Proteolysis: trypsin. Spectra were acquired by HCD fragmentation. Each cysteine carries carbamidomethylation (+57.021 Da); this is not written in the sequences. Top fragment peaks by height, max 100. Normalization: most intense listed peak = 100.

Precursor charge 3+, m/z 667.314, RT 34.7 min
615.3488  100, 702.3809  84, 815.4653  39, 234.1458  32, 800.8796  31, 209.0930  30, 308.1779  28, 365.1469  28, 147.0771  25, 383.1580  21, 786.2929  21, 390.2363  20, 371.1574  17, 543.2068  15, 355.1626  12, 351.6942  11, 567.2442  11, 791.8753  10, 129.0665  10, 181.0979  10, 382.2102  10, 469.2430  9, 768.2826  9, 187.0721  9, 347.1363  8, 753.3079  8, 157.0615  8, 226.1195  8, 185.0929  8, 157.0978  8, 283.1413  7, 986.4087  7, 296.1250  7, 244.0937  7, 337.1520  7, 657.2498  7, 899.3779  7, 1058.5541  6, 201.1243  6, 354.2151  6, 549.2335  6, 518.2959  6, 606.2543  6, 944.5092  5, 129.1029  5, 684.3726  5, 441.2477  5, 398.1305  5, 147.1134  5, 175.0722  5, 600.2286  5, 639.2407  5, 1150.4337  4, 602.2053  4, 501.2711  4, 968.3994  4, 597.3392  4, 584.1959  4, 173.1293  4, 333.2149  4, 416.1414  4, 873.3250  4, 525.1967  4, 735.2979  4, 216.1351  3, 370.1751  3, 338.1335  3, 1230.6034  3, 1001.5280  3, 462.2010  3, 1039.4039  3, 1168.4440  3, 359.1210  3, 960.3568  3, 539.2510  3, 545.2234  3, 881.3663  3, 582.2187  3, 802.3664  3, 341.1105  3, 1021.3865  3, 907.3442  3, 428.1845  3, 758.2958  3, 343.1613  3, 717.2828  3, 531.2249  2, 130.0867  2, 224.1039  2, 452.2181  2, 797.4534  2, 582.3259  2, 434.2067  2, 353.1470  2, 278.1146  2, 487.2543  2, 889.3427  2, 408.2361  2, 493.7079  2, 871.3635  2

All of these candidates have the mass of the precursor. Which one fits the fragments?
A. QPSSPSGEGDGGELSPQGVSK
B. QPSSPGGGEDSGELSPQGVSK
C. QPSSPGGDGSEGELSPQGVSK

Result: A, QPSSPSGEGDGGELSPQGVSK.

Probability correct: 99%
Annotation: [(147.1134, "y1"), (234.1458, "y2"), (333.2149, "y3"), (390.2363, "y4"), (518.2959, "y5"), (615.3488, "y6"), (308.1779, "y6++"), (702.3809, "y7"), (351.6942, "y7++"), (815.4653, "y8"), (408.2361, "y8++"), (944.5092, "y9"), (1001.5280, "y10"), (501.2711, "y10++"), (1058.5541, "y11"), (1230.6034, "y13"), (800.8796, "y17++"), (226.1195, "b2"), (129.1029, "y1-H2O"), (130.0867, "y1-NH3"), (216.1351, "y2-H2O"), (597.3392, "y6-H2O"), (684.3726, "y7-H2O"), (797.4534, "y8-H2O"), (791.8753, "y17-H2O++"), (209.0930, "b2-NH3"), (296.1250, "b3-NH3"), (383.1580, "b4-NH3"), (567.2442, "b6-NH3"), (753.3079, "b8-NH3"), (1039.4039, "b12-NH3"), (1168.4440, "b13-NH3"), (147.0771, "int(SS-CO)"), (157.0615, "int(SS-H2O)"), (157.0978, "int(GV)"), (173.1293, "int(LS-CO)"), (175.0722, "int(SS)"), (185.0929, "int(PS)"), (187.0721, "int(GE)"), (201.1243, "int(LS)"), (244.0937, "int(GEG)"), (283.1413, "int(PQG)"), (359.1210, "int(GEGD)"), (370.1751, "int(SPQG)"), (371.1574, "int(PSGE)"), (382.2102, "int(PQGV)"), (469.2430, "int(PQGVS)"), (543.2068, "int(PSGEGD)")]